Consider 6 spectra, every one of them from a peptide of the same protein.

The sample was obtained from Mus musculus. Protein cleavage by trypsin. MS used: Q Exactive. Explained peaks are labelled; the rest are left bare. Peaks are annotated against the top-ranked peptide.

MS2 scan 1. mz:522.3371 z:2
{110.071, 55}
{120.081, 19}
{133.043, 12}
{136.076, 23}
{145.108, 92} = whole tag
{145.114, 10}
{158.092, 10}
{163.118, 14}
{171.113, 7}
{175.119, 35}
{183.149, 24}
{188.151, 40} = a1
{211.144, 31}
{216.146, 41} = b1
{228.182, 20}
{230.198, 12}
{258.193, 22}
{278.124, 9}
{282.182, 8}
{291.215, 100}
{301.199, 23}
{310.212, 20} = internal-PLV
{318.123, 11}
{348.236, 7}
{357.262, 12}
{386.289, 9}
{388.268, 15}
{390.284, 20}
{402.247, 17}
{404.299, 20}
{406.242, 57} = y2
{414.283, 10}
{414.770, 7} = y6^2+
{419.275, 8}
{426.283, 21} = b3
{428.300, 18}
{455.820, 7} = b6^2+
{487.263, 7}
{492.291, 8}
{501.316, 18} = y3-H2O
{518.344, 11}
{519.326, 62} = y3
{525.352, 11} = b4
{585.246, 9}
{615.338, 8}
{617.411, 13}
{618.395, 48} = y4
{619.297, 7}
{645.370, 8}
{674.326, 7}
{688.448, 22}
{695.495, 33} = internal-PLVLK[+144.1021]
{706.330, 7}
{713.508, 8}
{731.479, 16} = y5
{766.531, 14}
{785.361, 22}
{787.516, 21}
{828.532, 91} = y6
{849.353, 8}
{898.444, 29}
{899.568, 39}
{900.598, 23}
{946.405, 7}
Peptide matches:
1. [+144.1021]-APLVLK[+144.1021]D - confident

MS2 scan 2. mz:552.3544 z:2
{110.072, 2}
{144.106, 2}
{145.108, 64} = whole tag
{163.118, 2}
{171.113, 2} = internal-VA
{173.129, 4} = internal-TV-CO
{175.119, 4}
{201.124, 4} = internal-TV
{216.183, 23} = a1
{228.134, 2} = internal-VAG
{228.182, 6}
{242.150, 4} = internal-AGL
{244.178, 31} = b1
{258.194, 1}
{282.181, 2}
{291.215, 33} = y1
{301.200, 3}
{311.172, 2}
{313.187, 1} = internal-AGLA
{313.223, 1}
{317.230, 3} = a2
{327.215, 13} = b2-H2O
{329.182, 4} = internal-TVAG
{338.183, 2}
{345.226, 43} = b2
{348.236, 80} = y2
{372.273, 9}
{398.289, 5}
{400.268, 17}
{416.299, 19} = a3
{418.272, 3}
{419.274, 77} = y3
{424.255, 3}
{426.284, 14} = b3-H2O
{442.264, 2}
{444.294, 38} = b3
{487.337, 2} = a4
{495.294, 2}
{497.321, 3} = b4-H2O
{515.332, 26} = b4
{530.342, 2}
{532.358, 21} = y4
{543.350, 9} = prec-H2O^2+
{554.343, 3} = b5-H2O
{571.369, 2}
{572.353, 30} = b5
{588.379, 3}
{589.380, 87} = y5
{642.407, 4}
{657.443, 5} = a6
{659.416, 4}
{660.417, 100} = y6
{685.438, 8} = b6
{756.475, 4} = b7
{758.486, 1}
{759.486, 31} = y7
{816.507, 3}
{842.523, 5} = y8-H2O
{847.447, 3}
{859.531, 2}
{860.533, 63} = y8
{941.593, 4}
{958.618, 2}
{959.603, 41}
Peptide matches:
1. [+144.1021]-VTVAGLAGK[+144.1021] - confident

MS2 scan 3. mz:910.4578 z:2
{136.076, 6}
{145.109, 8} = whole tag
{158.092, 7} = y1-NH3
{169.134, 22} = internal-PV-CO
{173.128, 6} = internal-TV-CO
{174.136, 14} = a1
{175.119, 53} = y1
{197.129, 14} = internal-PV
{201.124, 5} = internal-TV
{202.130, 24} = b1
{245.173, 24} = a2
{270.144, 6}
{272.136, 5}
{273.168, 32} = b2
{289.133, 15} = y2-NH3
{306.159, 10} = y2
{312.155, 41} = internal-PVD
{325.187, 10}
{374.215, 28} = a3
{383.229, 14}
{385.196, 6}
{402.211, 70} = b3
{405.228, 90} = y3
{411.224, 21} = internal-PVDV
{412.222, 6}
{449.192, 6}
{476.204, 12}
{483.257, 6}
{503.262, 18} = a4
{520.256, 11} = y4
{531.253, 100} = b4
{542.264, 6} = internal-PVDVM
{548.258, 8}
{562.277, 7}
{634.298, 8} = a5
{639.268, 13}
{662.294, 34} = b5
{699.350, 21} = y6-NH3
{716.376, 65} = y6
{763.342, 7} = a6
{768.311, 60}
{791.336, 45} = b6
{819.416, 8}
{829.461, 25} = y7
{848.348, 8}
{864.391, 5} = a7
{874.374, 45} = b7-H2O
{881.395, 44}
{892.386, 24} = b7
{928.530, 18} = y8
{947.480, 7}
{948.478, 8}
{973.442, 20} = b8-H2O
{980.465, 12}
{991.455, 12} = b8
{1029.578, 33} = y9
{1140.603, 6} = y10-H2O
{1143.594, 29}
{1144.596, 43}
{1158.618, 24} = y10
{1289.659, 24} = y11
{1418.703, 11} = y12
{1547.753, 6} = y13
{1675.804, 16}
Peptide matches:
1. [+144.1021]-GAEEMETVIPVDVMR - confident

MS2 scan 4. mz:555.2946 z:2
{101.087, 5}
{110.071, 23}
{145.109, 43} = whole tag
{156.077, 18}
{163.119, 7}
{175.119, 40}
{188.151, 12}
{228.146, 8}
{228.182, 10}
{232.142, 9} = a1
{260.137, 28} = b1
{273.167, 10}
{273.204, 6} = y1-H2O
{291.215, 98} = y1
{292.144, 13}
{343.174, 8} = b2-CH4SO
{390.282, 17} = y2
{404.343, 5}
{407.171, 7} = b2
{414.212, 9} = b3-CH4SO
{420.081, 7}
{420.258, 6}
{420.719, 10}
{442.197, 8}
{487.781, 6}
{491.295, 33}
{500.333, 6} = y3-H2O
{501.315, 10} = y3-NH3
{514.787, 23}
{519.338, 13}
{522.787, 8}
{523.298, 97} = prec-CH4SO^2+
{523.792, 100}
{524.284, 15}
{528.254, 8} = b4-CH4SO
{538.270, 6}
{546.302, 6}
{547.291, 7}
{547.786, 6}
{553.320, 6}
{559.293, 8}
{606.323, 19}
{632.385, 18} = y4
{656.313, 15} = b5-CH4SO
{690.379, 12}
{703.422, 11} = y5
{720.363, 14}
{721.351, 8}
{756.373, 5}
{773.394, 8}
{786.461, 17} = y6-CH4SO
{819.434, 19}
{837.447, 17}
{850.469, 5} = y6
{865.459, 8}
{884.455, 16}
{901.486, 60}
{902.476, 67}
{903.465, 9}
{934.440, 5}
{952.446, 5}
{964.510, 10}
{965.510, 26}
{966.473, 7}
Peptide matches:
1. [+144.1021]-DM[+15.9949]ANQVK[+144.1021] - confident

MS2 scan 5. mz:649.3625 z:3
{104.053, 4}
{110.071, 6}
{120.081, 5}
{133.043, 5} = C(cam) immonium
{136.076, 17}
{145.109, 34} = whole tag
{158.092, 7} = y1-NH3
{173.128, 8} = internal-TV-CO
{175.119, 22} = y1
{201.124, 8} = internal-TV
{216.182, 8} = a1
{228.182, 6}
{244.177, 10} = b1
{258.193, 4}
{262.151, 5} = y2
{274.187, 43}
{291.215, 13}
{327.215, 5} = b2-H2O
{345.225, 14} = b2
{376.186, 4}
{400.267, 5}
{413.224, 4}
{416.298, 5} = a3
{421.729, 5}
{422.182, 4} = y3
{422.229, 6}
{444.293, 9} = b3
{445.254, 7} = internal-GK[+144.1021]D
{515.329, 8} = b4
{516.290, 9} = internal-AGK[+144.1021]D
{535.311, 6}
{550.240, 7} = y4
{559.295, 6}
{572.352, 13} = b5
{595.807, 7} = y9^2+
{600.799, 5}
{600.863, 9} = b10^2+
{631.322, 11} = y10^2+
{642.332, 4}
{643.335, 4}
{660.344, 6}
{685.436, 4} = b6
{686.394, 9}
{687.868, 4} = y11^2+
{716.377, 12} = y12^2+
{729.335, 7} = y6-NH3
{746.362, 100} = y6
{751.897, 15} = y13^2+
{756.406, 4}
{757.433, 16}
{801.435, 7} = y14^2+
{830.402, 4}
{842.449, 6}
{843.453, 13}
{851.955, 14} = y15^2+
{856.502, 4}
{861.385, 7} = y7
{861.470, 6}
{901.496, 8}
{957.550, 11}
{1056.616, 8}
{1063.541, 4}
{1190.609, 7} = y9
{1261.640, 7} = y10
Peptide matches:
1. [+144.1021]-VTVAGLAGK[+144.1021]DPVQC[+57.0215]SR - confident

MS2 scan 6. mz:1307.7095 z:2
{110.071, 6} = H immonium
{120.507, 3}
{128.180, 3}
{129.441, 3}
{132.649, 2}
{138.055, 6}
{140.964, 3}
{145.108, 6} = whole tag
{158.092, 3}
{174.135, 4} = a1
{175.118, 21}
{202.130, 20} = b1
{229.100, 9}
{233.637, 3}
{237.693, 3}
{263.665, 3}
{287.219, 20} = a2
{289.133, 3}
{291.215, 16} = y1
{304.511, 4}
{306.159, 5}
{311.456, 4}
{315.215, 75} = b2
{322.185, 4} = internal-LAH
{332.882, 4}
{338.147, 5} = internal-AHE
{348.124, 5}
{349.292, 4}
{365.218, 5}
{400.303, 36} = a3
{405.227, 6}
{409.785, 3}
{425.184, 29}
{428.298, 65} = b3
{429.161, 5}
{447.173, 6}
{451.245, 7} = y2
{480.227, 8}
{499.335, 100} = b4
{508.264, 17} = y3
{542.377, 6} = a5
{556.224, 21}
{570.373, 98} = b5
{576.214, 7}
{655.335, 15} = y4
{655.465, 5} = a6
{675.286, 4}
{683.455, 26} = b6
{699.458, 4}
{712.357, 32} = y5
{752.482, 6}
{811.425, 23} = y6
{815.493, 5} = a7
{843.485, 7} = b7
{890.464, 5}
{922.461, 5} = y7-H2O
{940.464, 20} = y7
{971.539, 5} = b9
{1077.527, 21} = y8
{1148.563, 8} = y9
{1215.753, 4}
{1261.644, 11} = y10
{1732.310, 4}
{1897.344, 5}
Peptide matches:
1. [+144.1021]-GLIAAIC[+57.0215]AGPTALLAHEVGFGC[+57.0215]K[+144.1021] - confident

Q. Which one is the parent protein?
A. Parkinson disease protein 7 homolog (Park7, Q99LX0).

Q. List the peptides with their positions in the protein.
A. GAEEMETVIPVDVMR (13-27), VTVAGLAGK (33-41), VTVAGLAGKDPVQCSR (33-48), GLIAAICAGPTALLAHEVGFGCK (100-122), DMANQVK (176-182), APLVLKD (183-189).

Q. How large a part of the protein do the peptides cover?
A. They cover 36% of the protein, 68 of its 189 residues.